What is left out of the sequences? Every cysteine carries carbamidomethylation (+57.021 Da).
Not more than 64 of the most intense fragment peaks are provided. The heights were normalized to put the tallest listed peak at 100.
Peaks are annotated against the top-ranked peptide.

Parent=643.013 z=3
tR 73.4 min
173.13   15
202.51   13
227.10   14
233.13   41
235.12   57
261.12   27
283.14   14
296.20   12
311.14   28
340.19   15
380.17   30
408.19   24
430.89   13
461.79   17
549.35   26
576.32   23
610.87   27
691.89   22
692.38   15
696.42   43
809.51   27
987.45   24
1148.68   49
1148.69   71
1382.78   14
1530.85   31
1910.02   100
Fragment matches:
* 549.35 = y4
* 696.42 = y5 +F
* 809.51 = y6 +L
* 461.79 = y7++ +L
* 1148.68 = y9 +PE
* 1382.78 = y11 +YA
* 691.89 = y11++
* 235.12 = b2 +HP
* 380.17 = b3-H2O
* 408.19 = int PYF
Putative IDs:
1) HPYFYAPELLFFAK(me)R(me)	85%
Bonds covered: 7 of 14 | Species: Homo sapiens | Stretches of unproven order: H1-P2, Y3-F4, Y5-A6, P7-E8, F12-R15

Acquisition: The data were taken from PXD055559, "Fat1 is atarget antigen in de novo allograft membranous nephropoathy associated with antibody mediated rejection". Source organism: Homo sapiens. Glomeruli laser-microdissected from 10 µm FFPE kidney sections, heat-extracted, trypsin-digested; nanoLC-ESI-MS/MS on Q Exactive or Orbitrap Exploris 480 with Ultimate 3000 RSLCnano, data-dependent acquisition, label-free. Sample details: material: kidney allograft glomeruli (laser-microdissected, FFPE). Proteins were cut into peptides with trypsin.